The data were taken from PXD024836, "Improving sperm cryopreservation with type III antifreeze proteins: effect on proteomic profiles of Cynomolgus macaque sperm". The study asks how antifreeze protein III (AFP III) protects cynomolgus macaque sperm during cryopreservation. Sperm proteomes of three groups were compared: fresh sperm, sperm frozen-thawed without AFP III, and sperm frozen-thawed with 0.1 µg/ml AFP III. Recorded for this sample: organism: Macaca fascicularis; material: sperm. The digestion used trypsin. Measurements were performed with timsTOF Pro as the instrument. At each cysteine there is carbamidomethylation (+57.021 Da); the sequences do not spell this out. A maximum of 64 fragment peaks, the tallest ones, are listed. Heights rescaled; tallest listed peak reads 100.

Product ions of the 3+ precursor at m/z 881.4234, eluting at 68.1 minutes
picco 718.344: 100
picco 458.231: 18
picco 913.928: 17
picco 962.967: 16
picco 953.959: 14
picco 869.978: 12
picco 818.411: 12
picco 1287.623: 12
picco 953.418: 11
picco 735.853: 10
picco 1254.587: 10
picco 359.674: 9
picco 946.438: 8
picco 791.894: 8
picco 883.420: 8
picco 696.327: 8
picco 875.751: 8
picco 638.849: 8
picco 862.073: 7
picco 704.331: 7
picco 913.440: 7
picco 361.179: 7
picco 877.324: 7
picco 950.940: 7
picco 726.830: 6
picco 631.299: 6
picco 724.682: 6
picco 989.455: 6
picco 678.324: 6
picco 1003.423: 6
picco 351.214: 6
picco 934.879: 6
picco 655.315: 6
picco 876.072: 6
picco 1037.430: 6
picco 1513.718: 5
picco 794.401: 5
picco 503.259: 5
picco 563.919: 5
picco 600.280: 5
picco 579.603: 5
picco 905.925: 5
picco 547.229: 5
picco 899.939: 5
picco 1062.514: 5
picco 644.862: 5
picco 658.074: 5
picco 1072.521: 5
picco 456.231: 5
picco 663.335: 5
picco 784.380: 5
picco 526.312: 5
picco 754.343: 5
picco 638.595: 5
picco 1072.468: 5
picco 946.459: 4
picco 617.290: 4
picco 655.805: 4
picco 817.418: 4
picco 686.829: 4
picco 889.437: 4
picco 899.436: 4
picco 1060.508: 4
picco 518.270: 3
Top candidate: KEPFELEAFYTNLNEVPYPDAR
Reliability: good, 90%
Calculated mass: 2641.2700 Da
Precursor error: -8.2 ppm
Intensity explained: 46%
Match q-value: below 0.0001
Order not fixed by the main ion series: K1-E5, L6-Y10, N12-L13, P17-Y18, D20-R22
Fragment annotation:
361.179 y3
458.231 y4
718.344 y6
359.674 y6^2
817.418 y7
946.459 y8
1060.508 y9
1287.623 y11
631.299 b5
1254.587 b10
678.324 b11^2
791.894 b13^2
913.440 b15^2
962.967 b16^2
1062.514 y18-NH3^2
726.830 b12-NH3^2
953.959 b16-H2O^2
875.751 p-NH3^3